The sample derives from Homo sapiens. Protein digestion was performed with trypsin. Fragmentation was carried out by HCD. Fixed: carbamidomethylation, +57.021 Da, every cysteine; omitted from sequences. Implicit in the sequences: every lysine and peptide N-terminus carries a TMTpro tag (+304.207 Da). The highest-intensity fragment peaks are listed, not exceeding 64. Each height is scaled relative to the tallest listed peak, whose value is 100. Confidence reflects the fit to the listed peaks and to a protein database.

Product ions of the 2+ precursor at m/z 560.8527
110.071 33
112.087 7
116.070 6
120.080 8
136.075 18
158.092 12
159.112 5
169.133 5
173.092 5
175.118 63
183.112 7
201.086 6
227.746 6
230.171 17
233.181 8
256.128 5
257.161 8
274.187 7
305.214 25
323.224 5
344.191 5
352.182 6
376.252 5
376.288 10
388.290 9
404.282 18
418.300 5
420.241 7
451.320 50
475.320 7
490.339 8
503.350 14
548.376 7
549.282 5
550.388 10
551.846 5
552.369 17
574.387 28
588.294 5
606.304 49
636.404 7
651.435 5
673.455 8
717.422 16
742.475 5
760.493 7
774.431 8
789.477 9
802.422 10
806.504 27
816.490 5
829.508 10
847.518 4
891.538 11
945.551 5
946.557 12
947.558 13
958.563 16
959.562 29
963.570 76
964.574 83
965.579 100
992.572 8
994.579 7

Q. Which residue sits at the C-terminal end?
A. Arginine, R.

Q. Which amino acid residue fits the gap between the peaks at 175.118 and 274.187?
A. Gap: 99.069 | Match: valine (V) | Residue mass: 99.068

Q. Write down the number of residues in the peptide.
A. The peptide is 8 residues long.

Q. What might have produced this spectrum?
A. VVAVSSVR, probability 99%

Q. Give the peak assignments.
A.
  175.118 y1 +R
  274.187 y2 +V
  717.422 y7
  404.282 b1 +V
  503.350 b2 +V
  574.387 b3 +A
  673.455 b4 +V
  760.493 b5 +S
  847.518 b6 +S
  158.092 y1-NH3
  257.161 y2-NH3
  344.191 y3-NH3
  742.475 b5-H2O
  829.508 b6-H2O
  376.288 a1
  551.846 p-H2O²⁺
  112.087 imm R-NH3
  305.214 tag ion

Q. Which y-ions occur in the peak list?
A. y1, y2 and y7.

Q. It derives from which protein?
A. Zinc finger CCCH-type antiviral protein 1-like (ZC3HAV1L, Q96H79), residues 82 to 89.

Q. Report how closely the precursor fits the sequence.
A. The m/z calculates to 560.8541, so the error is -2.5 ppm.